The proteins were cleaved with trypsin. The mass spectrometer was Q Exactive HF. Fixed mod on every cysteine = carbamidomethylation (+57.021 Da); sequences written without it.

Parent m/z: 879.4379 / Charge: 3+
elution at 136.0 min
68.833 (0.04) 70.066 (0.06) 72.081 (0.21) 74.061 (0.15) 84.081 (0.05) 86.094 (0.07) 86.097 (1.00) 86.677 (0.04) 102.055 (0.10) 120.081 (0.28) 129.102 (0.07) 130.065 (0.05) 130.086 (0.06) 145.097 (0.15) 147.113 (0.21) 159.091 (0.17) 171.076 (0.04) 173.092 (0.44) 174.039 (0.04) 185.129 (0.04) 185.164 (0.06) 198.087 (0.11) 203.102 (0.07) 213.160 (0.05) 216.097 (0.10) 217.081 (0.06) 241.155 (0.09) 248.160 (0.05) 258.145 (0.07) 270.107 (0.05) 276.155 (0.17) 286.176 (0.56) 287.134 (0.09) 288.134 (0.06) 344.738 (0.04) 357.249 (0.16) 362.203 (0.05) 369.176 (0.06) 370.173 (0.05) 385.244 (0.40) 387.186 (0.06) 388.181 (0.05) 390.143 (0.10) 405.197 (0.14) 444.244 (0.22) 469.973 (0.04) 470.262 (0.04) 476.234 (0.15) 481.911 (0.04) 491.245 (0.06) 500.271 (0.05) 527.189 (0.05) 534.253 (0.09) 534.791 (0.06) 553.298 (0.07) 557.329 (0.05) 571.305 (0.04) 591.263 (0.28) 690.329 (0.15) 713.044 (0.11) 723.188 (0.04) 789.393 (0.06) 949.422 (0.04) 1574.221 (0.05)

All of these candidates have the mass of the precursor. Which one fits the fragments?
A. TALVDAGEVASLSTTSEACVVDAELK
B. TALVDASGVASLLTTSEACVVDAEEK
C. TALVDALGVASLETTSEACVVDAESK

(B)
Series b and y, matched ions: 7 for A, 15 for B and 7 for C.

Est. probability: 99%
Identified fragments: 72.081 = V immonium, 74.061 = y1^2, 84.081 = K-17 immonium, 86.097 = L/I immonium, 102.055 = E immonium, 129.102 = y1-18, 130.086 = y1-17, 145.097 = a2, 147.113 = y1, 173.092 = b2, 185.129 = int AL, 185.164 = int LV-28, 203.102 = y3^2, 213.160 = int LV, 217.081 = int SE, 258.145 = y2-18, 276.155 = y2, 286.176 = b3, 357.249 = a4, 385.244 = b4, 387.186 = y3-18, 405.197 = y3, 476.234 = y4, 500.271 = b5, 553.298 = b6-18, 571.305 = b6, 591.263 = y5, 690.329 = y6, 789.393 = y7, 949.422 = y8
Another precursor seems to contribute: GSAATFNDWEEFGGSTWNWENTK (3+), giving 216.097 = b3, 248.160 = y2, 287.134 = b4, 362.203 = y3, 388.181 = b5, 491.245 = y4